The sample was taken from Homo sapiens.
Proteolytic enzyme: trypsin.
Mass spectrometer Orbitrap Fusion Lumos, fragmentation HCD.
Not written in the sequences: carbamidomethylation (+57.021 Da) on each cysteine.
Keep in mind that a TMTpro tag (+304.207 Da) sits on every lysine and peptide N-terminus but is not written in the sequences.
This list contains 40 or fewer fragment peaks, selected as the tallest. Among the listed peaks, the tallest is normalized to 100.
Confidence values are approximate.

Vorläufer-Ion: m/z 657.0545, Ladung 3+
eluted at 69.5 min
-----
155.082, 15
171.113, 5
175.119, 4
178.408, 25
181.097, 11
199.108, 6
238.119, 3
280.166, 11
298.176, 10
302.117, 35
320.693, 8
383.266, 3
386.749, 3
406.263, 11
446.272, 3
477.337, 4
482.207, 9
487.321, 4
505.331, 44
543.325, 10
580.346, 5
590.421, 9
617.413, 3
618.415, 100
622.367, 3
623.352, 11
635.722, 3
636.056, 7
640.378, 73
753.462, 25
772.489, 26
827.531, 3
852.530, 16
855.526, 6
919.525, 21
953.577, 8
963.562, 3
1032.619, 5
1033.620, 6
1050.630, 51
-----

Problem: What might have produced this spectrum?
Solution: TVIPGM[+15.9949]PTVIPPGLTR
Confidence in the match: secure, 99%

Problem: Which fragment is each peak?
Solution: 618.415 [b3] | 640.378 [y6] | 1050.630 [y10] | 505.331 [b2] | 302.117 [int(PGM[+15.9949])] | 772.489 [b5] | 753.462 [y7] | 919.525 [b6] | 852.530 [y8] | 155.082 [int(PG)] | 181.097 [int(PT-H2O)] | 623.352 [y6-NH3] | 280.166 [int(PTV-H2O)] | 406.263 [b1] | 298.176 [int(PTV)] | 543.325 [y5] | 590.421 [a3] | 320.693 [y6²⁺] | 953.577 [y9] | 855.526 [b6-CH4SO] | 199.108 [int(PT)] | 1033.620 [y10-H2O M+1] | 171.113 [int(GL)] | 1032.619 [y10-H2O] | 487.321 [b2-H2O] | 175.119 [y1] | 477.337 [a2] | 635.722 [p-CH4SO³⁺] | 622.367 [y6-H2O] | 446.272 [y4]

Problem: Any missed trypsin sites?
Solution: No, none.

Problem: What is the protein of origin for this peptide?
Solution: Splicing factor 1 (SF1, Q15637), residues 31 to 46.